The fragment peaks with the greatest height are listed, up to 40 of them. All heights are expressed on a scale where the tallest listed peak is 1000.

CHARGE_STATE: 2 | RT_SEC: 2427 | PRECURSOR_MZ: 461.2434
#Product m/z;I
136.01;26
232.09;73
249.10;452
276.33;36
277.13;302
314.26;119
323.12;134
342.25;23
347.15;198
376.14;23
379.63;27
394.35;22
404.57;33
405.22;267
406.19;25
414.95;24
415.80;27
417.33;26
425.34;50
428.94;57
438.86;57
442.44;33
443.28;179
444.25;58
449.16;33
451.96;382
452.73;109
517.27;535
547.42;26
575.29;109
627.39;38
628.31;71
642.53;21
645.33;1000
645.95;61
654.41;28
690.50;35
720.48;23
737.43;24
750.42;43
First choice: YIQGLN[+0.9840]GR
Assignment confidence: secure, 99%
Elemental formula: C40H64N12O13
Share of listed intensity explained: 77%
Bond coverage: 4 of 7
Protein's organism: Bacillus subtilis
Measured neutral mass: 920.472 Da
Order not fixed by the main ion series: Y1-I2, G4-L5, G7-R8
Fragment annotation: y2 (232.09), y3 (347.15), y5 (517.27), y6 (645.33), y6++ (323.12), b2 (277.13), b3 (405.22), b5 (575.29), y4-NH3 (443.28), y6-NH3 (628.31), a2 (249.10), precursor-H2O++ (451.96), b3 13C (406.19)

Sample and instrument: Sample from Bacillus subtilis subsp. subtilis str. 168. Sample details: strain: 168 trp+; material: cells; extract: trypsin digest; method: LTQ Orbitrap Elite, CID. Protease for the digest: trypsin. Note that fragmentation was by CID. Fragment m/z values are accurate only to about 0.5.